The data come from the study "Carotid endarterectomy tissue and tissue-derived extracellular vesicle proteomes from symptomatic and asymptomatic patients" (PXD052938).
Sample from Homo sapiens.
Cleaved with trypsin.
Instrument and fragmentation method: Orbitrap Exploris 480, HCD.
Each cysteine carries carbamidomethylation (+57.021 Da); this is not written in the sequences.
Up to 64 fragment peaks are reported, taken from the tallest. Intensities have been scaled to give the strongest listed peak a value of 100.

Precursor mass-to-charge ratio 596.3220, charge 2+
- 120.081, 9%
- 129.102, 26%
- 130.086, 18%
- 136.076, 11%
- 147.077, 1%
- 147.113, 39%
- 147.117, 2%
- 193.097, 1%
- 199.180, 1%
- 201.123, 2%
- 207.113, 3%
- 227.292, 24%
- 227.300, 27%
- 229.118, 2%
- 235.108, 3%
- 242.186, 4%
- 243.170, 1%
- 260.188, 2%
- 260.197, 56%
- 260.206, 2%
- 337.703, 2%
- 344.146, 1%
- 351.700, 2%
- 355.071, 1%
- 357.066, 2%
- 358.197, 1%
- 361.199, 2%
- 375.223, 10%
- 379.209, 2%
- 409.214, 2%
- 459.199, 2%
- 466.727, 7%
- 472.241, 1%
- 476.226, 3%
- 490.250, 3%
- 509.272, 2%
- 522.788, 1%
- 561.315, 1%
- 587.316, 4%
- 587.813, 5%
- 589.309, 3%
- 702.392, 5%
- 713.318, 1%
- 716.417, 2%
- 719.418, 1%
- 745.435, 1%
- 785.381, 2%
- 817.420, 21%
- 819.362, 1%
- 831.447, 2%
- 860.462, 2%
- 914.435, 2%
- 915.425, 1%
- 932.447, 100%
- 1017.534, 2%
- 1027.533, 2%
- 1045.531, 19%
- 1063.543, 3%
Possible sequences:
- FGRDLLDDLK - 0.99
Precursor error: -0.1 ppm
Explained intensity: 78%
Bond coverage: 8 of 9
From protein: Annexin A5 (ANXA5, P08758)
Location: 61-70
Order taken from the database: G2-R3
Fragment annotation: imm(F) 120.08, y1-18 129.10, y1-17 130.09, y1 147.11, int. DL-28 201.12, int. DL 229.12, y2-18 242.19, y2-17 243.17, y2 260.20, int. LDD 344.15, b6^2 351.70, y3-17 358.20, b3 361.20, y3 375.22, b7^2 409.21, b4-17 459.20, b8^2 466.73, y4-18 472.24, b4 476.23, y4 490.25, y9^2 522.79, a5 561.32, precursor-18^2 587.32, precursor-17^2 587.81, b5 589.31, b6 702.39, y6 716.42, b7 817.42, y7 831.45, b8-18 914.44, b8-17 915.43, b8 932.45, a9 1017.53, b9 1045.53